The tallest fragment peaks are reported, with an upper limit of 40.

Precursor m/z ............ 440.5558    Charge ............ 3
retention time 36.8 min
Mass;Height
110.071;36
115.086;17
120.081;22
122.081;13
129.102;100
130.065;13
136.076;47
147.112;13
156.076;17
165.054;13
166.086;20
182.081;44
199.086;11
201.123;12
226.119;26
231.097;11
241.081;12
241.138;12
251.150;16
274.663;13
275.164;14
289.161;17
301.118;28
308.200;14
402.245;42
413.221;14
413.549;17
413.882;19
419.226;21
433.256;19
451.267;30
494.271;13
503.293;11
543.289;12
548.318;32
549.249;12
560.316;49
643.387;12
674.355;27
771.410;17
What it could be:
* M[Oxidation]WKSPNGTIRN, 99%
PTMs: oxidation on M1
Bond coverage: 6 of 10
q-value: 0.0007
Precursor neutral mass: 1318.646 Da
Fragment annotation: 560.316: y5, 402.245: y3, 674.355: y6, 419.226: parent-64^3, 289.161: y2, 771.410: y7, 543.289: y5-17, 549.249: b4, 503.293: y4

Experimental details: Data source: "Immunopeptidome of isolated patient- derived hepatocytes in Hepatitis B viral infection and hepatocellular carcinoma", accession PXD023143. This sample is of Homo sapiens origin. These peptides were analyzed without prior protease digestion. Acquisition: HCD on Orbitrap Fusion Lumos.